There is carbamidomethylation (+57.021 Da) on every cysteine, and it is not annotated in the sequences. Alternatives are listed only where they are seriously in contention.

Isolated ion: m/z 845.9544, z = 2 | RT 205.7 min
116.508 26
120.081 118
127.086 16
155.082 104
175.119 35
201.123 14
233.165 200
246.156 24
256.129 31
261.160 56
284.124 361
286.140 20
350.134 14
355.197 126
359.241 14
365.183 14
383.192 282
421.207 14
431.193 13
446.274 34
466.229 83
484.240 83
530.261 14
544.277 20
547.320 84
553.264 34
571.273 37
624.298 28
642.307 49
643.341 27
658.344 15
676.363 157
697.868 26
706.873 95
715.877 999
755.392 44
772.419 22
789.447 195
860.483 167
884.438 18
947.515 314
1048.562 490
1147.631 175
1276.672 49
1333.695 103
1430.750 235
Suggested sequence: FLPGEVTSAIETSLAR
Conf.: 99%
Other candidates: nothing close
Calculated mass: 1689.8938 Da; Precursor mass error: +0.3 ppm; Bond coverage: 15 of 15; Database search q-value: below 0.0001; Order not shown by the fragments: none
Ions assigned: immonium F 120.081, PG-CO internal 127.086, PG internal 155.082, y1 175.119, VT internal 201.123, a2 233.165, y2 246.156, b2 261.160, PGE internal 284.124, GEV internal 286.140, y3 359.241, PGEV internal 383.192, y4 446.274, PGEVT internal 484.240, b5 544.277, y5 547.320, PGEVTS internal 571.273, b6 643.341, y6 676.363, y14-H2O++ 706.873, y14++ 715.877, y15++ 772.419, y7 789.447, y8 860.483, y9 947.515, y10 1048.562, y11 1147.631, y12 1276.672, y13 1333.695, y14 1430.750

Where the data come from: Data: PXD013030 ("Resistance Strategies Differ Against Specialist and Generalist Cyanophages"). Digestion was done with trypsin. Spectra were recorded on Q Exactive using HCD fragmentation.